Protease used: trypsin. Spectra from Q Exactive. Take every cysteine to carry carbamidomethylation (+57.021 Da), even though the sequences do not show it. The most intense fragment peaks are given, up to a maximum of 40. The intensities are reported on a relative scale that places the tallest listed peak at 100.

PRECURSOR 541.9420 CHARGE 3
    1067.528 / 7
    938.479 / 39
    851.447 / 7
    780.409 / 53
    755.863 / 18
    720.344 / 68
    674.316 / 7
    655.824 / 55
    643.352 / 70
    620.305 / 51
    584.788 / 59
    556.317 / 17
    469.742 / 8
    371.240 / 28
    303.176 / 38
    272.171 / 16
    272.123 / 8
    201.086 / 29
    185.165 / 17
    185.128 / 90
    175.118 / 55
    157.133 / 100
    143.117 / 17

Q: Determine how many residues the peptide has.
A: It has 16 residues.

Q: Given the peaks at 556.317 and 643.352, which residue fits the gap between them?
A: Difference 87.035, in line with serine (S) (residue mass 87.032).

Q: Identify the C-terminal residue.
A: Arginine, written R.

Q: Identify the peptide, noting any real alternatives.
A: LAEAATESAHSGQPVR
Chance of being right: 0.99

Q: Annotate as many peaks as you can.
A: 157.13 = a2, 175.12 = y1, 185.13 = b2, 201.09 = int AE, 272.12 = int AEA, 371.24 = y3, 469.74 = y9^2, 556.32 = y5, 584.79 = y11^2, 620.31 = y12^2, 643.35 = y6, 655.82 = y13^2, 720.34 = y14^2, 755.86 = y15^2, 780.41 = y7, 851.45 = y8, 938.48 = y9, 1067.53 = y10

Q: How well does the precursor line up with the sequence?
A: Theoretical m/z 541.9410; mass error +1.8 ppm.

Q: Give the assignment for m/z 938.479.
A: m/z 938.479 is due to y9, that is, the last 9 residues (SAHSGQPVR), charge 1+.